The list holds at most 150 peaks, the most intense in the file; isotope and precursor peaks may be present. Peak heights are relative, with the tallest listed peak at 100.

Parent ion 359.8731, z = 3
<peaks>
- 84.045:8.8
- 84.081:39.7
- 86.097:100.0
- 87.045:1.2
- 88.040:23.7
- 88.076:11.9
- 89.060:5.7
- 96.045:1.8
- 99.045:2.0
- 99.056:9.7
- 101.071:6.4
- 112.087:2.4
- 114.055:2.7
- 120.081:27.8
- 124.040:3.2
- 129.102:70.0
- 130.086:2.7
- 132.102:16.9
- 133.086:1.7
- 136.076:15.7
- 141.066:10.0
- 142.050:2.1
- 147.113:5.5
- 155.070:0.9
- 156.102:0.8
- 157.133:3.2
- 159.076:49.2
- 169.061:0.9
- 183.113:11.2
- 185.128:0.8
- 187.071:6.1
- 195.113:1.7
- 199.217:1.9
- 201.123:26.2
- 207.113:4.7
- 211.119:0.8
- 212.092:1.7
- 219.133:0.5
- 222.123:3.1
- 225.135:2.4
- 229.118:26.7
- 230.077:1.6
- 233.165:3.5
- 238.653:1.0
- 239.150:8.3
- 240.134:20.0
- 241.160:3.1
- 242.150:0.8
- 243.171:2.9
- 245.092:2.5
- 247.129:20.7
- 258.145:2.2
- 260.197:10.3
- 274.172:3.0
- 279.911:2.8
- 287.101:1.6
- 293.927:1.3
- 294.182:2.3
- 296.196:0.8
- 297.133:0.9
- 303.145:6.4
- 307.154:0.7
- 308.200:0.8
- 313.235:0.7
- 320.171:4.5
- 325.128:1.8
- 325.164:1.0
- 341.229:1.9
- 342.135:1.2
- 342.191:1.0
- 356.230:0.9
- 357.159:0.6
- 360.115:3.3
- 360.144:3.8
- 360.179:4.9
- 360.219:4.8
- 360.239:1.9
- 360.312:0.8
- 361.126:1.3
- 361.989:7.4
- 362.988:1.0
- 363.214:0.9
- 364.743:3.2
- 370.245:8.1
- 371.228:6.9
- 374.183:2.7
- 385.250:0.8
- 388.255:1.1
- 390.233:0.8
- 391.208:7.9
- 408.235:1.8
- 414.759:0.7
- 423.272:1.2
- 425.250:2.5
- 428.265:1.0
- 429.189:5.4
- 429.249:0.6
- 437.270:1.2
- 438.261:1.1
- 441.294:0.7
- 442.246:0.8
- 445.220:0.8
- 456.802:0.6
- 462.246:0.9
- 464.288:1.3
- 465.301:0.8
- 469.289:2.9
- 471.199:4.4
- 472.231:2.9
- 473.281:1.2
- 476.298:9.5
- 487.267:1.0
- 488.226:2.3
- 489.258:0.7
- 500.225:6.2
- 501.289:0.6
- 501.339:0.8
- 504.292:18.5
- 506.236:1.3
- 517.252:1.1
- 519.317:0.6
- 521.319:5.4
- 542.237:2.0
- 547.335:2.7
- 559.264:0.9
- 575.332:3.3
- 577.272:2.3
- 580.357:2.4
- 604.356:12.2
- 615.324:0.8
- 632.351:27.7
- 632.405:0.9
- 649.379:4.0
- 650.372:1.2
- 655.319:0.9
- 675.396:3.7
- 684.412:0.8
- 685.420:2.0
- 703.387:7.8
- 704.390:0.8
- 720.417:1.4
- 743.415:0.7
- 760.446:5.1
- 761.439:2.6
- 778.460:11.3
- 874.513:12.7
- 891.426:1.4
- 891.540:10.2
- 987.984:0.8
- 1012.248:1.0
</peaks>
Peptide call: DAYRALQKL
ID confidence: 0.99
Chemical formula: C48H80N14O14
Mass error: -0.3 ppm
Bond coverage: 7 of 8
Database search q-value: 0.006
Order taken from the database: D1-A2
Peak annotations: 86.097: immonium L/I; 159.076: a2; 84.081: immonium K-NH3; 88.040: a1; 504.292: internal-YRAL; 132.102: y1; 136.076: immonium Y; 874.513: y7-NH3; 260.197: y2; 891.540: y7; 84.045: immonium Q-NH3; 370.245: y3-H2O; 391.208: internal-AYR; 371.228: y3-NH3; 101.071: immonium Q; 187.071: b2; 364.743: y6++; 243.171: y2-NH3; 469.289: internal-RALQ; 112.087: immonium R-NH3; 577.272: b5; 488.226: b4-H2O; 341.229: internal-RAL; 506.236: b4; 473.281: y8-NH3++; 388.255: y3; 462.246: internal-AYRA; 169.061: b2-H2O; 356.230: y6-NH3++; 559.264: b5-H2O; 501.339: y4

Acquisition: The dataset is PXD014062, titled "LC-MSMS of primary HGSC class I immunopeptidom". The sample originates from Homo sapiens. Peptides analyzed as is, no protease digest. Recorded on Q Exactive HF.